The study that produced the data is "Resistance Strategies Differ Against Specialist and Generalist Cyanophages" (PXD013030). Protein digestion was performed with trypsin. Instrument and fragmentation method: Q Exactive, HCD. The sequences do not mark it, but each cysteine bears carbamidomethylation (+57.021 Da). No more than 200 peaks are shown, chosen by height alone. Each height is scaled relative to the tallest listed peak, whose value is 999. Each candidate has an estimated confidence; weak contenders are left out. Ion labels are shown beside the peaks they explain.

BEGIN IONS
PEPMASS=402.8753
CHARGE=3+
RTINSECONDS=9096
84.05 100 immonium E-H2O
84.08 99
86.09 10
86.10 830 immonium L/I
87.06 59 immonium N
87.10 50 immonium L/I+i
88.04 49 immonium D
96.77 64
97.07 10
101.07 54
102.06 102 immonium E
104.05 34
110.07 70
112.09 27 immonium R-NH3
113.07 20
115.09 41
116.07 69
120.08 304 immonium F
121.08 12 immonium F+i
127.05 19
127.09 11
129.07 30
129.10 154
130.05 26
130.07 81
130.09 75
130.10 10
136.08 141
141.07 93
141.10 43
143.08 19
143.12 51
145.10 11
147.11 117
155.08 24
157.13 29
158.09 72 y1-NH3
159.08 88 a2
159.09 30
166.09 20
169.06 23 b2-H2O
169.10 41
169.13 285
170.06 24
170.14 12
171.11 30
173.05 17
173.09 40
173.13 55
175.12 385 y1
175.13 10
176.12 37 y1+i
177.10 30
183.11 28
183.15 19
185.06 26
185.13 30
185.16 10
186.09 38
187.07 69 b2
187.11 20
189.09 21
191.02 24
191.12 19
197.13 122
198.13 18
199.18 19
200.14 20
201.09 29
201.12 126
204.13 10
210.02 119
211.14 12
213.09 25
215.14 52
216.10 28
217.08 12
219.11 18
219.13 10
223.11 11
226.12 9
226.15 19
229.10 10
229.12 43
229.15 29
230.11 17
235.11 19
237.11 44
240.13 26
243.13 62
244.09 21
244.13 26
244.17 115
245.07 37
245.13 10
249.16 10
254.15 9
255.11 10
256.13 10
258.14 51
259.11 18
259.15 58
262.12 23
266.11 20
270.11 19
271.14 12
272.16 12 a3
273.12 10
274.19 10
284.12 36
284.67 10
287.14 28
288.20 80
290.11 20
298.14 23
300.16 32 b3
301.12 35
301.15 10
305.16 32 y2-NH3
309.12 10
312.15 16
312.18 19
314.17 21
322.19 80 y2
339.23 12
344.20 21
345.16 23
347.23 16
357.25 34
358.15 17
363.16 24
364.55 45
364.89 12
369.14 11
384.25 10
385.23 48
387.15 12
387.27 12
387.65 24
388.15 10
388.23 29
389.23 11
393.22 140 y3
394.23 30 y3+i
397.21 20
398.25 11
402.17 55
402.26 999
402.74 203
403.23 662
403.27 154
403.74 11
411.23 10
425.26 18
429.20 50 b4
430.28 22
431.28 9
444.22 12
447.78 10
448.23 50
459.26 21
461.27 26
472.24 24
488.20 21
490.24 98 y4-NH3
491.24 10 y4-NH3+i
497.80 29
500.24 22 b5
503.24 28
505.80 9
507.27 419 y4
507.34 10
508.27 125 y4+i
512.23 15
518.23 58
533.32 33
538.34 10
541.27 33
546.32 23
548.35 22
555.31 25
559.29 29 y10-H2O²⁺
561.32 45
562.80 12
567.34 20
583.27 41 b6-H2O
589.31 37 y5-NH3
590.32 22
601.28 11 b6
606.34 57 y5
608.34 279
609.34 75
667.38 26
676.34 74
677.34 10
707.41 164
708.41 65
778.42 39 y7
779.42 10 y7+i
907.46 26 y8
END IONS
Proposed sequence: ADIEATVNAFR - 99%
Modifications: none; Chemical formula: C52H83N15O18; Calculated mass: 1205.6041 Da; Error: +0.0 ppm; Explained intensity: 31%; Observed mass: 1205.604 Da; Termini: one end was not made by the enzyme; Residues the ladder does not order: A1-D2